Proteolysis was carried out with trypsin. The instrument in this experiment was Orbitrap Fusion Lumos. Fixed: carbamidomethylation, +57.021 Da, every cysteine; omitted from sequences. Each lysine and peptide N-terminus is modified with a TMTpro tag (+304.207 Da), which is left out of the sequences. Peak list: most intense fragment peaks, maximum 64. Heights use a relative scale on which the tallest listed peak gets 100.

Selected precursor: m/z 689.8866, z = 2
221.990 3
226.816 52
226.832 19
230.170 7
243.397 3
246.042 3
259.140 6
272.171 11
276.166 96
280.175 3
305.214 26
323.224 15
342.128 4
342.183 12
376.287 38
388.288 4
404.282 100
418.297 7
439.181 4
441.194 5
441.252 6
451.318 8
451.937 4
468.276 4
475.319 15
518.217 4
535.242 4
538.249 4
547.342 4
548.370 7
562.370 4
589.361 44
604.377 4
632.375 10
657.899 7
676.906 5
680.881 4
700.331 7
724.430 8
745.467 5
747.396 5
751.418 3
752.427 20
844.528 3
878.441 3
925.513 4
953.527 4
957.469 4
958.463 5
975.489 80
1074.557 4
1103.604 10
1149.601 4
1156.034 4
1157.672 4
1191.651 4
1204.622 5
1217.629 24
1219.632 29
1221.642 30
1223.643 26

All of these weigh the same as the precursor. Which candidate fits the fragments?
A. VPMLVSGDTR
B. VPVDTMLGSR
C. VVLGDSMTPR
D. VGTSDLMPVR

Pick A, VPMLVSGDTR. b and y ion matches: 10 for A, 3 for B, 3 for C and 2 for D.

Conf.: 99%
Annotated peaks: 404.282 -> b1, 276.166 -> y2, 975.489 -> y9, 376.287 -> a1, 305.214 -> whole tag, 342.183 -> int(PML), 1103.604 -> b8, 632.375 -> b3, 259.140 -> y2-17, 441.252 -> int(PMLV), 958.463 -> y9-17, 745.467 -> b4, 747.396 -> y7, 957.469 -> y9-18, 518.217 -> y5-17, 680.881 -> precursor-18^2, 604.377 -> a3, 535.242 -> y5, 844.528 -> b5, 878.441 -> y8